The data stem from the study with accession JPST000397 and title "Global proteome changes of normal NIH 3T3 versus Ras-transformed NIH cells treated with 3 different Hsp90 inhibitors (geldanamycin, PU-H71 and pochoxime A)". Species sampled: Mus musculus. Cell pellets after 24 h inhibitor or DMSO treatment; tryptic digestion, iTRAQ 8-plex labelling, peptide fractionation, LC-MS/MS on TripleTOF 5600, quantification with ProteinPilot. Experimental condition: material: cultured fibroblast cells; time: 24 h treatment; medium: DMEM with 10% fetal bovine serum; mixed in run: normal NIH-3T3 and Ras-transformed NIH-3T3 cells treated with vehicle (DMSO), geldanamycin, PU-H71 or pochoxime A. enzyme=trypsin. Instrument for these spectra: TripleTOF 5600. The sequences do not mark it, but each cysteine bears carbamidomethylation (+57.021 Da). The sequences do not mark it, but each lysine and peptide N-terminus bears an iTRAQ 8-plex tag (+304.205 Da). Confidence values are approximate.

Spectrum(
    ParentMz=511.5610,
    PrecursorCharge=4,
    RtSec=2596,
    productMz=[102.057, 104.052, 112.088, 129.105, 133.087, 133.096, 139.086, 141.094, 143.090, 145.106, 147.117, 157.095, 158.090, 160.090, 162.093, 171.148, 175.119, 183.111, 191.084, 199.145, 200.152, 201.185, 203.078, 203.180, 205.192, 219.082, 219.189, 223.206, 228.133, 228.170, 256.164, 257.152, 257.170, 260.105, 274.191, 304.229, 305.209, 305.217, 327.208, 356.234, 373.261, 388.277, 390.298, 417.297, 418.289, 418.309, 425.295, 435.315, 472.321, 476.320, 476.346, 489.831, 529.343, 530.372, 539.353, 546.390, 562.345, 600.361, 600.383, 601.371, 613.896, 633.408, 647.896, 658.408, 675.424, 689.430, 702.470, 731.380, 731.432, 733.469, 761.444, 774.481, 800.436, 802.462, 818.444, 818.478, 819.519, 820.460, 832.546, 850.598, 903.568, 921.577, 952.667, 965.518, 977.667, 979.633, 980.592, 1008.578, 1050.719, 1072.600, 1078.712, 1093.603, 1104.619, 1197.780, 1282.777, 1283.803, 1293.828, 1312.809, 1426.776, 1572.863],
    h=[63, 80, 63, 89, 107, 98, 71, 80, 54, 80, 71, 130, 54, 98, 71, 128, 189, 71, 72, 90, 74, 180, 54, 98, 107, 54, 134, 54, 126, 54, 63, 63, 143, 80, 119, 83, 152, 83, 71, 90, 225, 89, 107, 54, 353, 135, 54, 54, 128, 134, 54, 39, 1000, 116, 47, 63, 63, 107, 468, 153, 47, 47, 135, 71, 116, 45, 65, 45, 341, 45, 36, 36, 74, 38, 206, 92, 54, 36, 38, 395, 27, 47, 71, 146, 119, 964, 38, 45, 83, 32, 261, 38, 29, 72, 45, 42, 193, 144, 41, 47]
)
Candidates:
  LKEVFSMAGVVVR [99%]
Modifications: only the fixed ones
Formula: C79[13C]14H159N23[15N]2O23S
Mass error: -1.1 ppm
Share of listed intensity explained: 55%
Bond coverage: 12 of 12
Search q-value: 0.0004
Protein match: Heterogeneous nuclear ribonucleoprotein M (Hnrnpm, Q9D0E1)
Location: 219-231
Taxon: Mus musculus
Observed mass: 2042.215 Da
Order taken from the database: none
Peak assignments:
imm. M	104.05
imm. R-NH3	112.09
y1-NH3	158.09
VV-CO internal	171.15
y1	175.12
SM-CO internal	191.08
VV internal	199.15
SM internal	219.08
AGV internal	228.13
GVV internal	256.16
MAG internal	260.11
y2	274.19
y3-NH3	356.23
y3	373.26
a1	390.30
b2-NH3^2	417.30
b1	418.29
y4	472.32
y5	529.34
y6	600.38
b6-H2O^2	647.90
y7	731.43
y8-H2O	800.44
y8	818.44
b2	850.60
y9	965.52
b3	979.63
a4	1050.72
b4	1078.71
b6	1312.81